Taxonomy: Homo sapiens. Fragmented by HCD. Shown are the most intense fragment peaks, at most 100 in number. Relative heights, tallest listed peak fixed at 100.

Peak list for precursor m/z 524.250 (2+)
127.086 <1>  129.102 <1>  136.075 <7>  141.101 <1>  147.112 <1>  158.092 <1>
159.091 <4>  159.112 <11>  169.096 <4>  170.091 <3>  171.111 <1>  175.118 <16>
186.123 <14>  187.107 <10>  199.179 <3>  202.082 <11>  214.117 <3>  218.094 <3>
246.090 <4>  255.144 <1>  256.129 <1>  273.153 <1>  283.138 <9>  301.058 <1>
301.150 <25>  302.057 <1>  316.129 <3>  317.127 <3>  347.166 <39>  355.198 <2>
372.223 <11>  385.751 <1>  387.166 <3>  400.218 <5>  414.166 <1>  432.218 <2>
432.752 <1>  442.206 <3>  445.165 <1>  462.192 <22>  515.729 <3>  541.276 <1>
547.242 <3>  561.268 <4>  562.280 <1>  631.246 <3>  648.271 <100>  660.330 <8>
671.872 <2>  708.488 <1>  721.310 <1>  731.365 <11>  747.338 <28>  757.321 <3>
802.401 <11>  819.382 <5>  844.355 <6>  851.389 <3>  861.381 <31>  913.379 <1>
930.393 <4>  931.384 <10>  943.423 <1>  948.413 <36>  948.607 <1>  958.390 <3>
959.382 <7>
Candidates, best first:
#1 VSNVWDGDR (confidence 0.90)
Modified residues: none | Molecular formula: C44H66N14O16 | Calculated monoisotopic mass: 1046.4781 Da | Share of listed intensity explained: 77% | Bond coverage: 7 of 8 | Protein's organism: Homo sapiens | Neutral mass: 1046.485 Da | Order taken from the database: G7-D8
Assignments: 175.118 y1 | 347.166 y3 | 462.192 y4 | 648.271 y5 | 747.338 y6 | 861.381 y7 | 948.413 y8 | 187.107 b2 | 301.150 b3 | 400.218 b4 | 158.092 y1-NH3 | 445.165 y4-NH3 | 631.246 y5-NH3 | 316.129 y5-NH3^2 | 844.355 y7-NH3 | 931.384 y8-NH3 | 169.096 b2-H2O | 283.138 b3-H2O | 159.112 a2 | 273.153 a3 | 372.223 a4 | 515.729 p-NH3^2 | 186.123 internal-NV-CO | 202.082 internal-SN | 214.117 internal-NV | 159.091 imm(W)